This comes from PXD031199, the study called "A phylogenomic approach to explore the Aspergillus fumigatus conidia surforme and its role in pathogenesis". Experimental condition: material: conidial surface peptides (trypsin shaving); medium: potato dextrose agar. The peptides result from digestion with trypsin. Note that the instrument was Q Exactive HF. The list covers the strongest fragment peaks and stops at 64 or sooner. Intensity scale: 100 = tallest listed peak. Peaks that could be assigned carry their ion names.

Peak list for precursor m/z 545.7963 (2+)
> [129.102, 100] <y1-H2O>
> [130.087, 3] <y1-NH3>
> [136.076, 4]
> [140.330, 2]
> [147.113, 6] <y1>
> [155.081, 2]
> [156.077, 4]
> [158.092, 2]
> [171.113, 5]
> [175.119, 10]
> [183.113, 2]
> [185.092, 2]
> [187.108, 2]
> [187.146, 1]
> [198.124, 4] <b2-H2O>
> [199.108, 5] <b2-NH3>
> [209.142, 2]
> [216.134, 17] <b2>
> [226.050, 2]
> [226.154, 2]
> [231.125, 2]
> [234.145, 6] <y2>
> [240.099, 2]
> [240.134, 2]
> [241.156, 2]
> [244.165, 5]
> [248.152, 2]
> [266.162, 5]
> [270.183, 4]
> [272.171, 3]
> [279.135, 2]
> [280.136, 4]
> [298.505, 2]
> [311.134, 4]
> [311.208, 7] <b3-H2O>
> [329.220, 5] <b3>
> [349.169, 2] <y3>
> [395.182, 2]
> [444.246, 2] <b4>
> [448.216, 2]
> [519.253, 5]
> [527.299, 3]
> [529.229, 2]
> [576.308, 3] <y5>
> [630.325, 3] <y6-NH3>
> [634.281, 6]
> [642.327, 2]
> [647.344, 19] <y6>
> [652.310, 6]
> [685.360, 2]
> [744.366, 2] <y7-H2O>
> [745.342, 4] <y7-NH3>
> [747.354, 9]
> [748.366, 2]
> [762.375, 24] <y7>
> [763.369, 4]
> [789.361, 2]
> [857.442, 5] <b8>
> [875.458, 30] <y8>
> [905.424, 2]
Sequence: SKLDAARDSK
Conf.: 0.99
Modifications: none | Molecular formula: C44H79N15O17 | Matched intensity: 66% | Measured neutral mass: 1089.578 Da